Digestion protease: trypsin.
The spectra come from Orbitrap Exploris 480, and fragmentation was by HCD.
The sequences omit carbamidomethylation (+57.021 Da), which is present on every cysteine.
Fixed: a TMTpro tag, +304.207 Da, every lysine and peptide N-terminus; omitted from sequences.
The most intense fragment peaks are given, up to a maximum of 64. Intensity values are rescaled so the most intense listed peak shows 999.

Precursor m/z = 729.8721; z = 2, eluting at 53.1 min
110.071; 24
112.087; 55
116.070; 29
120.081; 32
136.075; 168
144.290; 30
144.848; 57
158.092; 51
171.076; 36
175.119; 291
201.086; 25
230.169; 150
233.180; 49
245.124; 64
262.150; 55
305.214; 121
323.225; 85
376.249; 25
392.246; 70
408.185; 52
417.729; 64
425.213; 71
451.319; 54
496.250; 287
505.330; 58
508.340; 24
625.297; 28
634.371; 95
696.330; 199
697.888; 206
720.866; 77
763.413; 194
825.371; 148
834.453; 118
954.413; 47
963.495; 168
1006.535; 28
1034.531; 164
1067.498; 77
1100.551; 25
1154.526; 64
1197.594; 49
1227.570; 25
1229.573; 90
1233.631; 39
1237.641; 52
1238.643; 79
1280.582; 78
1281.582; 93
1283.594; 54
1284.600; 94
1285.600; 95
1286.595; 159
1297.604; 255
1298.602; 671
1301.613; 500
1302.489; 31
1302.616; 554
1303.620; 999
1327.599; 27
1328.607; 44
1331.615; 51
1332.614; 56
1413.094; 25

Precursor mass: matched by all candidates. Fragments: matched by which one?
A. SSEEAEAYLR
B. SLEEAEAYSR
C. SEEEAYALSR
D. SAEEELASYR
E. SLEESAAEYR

Chosen: B (SLEEAEAYSR).

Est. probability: 99%
Interpreted peaks: y1 = 175.119, y4 = 496.250, y6 = 696.330, b4 = 763.413, immonium Y = 136.075, b6 = 963.495, b7 = 1034.531, y7 = 825.371, cleaved tag = 305.214, b5 = 834.453, b3 = 634.371, precursor-H2O++ = 720.866, y9 = 1067.498, y3 = 425.213, b1 = 392.246, y2-NH3 = 245.124, b2 = 505.330, y2 = 262.150, immonium R-NH3 = 112.087, y3-NH3 = 408.185, y1-NH3 = 158.092, b8 = 1197.594, y8 = 954.413, a7 = 1006.535, y5 = 625.297